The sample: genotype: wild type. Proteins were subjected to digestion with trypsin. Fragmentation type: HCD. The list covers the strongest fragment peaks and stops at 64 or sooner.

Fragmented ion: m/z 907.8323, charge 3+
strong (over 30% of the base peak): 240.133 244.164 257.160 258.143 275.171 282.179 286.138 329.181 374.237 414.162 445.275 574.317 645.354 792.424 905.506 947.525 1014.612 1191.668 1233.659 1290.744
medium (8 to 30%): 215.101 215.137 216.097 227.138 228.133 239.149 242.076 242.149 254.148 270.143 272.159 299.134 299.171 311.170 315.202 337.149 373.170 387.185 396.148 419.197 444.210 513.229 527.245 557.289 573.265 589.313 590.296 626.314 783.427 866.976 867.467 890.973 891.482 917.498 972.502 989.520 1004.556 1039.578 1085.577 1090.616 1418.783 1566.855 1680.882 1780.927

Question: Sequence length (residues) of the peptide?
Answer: The peptide is 25 residues long.

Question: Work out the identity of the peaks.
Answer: 275.171 y2 | 374.237 y3 | 445.275 y4 | 574.317 y5 | 645.354 y6 | 792.424 y7 | 905.506 y8 | 1090.616 y9 | 1191.668 y10 | 1290.744 y11 | 1418.783 y12 | 783.427 y13++ | 1780.927 y15 | 890.973 y15++ | 947.525 y16++ | 1039.578 y18++ | 272.159 b3 | 387.185 b4 | 257.160 y2-H2O | 258.143 y2-NH3 | 557.289 y5-NH3 | 254.148 b3-H2O | 513.229 b6-H2O | 626.314 b7-H2O | 244.164 a3 | 215.101 internal VD | 215.137 internal LT | 216.097 internal TN | 228.133 internal QV | 242.149 internal GIA | 286.138 internal AVD | 299.171 internal AVQ | 311.170 internal LTN-H2O | 329.181 internal LTN | 373.170 internal AVDS | 891.482 y15++ iso1

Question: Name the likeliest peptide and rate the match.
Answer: TAVDSGIALLTNFQVTK(cam)LFAEAVQK (confidence 90%)

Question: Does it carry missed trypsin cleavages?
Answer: No.

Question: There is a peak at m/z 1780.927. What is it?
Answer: The peak at m/z 1780.927 is y15: the last 15 residues (TNFQVTKLFAEAVQK), charge 1+.